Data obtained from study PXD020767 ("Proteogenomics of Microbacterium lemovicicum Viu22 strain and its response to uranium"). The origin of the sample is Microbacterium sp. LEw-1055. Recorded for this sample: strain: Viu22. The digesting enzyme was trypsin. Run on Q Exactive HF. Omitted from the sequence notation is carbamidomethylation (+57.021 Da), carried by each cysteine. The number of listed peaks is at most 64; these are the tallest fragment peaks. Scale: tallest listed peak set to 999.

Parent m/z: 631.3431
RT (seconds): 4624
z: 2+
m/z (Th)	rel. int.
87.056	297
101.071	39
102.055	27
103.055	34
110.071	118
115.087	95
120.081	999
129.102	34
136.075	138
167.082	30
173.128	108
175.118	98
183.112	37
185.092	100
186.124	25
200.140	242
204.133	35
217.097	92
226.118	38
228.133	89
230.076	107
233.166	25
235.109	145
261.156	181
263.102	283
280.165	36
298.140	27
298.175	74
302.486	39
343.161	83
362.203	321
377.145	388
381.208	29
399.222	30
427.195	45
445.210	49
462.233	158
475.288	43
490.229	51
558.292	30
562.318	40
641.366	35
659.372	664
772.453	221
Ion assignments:
204.133 y2 +GK
261.156 y3 +G
362.203 y4 +T
475.288 y5 +I
562.318 y6 +S
659.372 y7 +P
772.453 y8 +I
263.102 b2 +FD
377.145 b3 +N
490.229 b4 +I
129.102 y1-H2O
186.124 y2-H2O
641.366 y7-H2O
235.109 a2
462.233 a4
167.082 int. PS-H2O
185.092 int. PS
200.140 int. NI-CO
228.133 int. NI
230.076 int. DN
280.165 int. IPS-H2O
298.175 int. IPS
343.161 int. DNI
399.222 int. PSIT
87.056 immonium N
120.081 immonium F
Candidates: {"FDNIIPSITGGK": "99%"}
Modifications: none
Formula: C57H92N14O18
Calculated monoisotopic mass: 1260.6714 Da
Explained intensity: 82%
Backbone bonds with an ion: 9 of 11
Observed mass: 1260.672 Da
Order taken from the database: F1-D2, G11-K12